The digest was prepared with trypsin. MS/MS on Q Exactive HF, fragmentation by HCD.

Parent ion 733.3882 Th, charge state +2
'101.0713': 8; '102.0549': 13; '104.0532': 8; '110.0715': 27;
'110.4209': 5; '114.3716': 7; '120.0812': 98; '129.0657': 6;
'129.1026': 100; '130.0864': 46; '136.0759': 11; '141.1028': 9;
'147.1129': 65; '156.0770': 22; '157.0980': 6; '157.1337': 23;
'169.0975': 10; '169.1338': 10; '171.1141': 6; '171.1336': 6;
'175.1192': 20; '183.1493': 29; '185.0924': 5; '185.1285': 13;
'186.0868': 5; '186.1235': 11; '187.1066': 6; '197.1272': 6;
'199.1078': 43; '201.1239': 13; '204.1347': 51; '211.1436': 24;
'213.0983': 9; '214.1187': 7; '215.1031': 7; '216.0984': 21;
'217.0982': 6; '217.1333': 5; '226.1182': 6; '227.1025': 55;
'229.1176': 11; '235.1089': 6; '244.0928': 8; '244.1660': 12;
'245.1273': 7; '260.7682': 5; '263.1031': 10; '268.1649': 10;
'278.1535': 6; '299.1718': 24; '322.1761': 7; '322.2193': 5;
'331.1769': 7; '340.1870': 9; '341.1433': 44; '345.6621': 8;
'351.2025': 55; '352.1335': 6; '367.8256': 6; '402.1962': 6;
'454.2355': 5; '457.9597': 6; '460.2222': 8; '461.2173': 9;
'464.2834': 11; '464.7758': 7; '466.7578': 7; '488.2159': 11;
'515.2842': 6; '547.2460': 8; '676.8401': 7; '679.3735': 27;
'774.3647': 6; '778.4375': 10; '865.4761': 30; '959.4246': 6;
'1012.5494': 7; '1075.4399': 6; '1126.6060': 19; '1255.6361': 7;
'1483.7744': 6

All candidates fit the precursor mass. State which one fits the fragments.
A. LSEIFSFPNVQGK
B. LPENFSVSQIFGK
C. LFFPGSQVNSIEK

B - LPENFSVSQIFGK.

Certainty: 99%
Marked peaks: 101.0713 [imm. Q]; 102.0549 [imm. E]; 120.0812 [imm. F]; 129.1026 [y1-H2O]; 130.0864 [y1-NH3]; 147.1129 [y1]; 183.1493 [a2]; 186.1235 [y2-H2O]; 187.1066 [y2-NH3]; 204.1347 [y2]; 211.1436 [b2]; 322.1761 [b3-H2O]; 340.1870 [b3]; 341.1433 [internal-PEN]; 351.2025 [y3]; 402.1962 [internal-SVSQ]; 454.2355 [b4]; 464.2834 [y4]; 488.2159 [internal-PENF]; 676.8401 [y12^2]; 679.3735 [y6]; 778.4375 [y7]; 865.4761 [y8]; 1012.5494 [y9]; 1126.6060 [y10]; 1255.6361 [y11]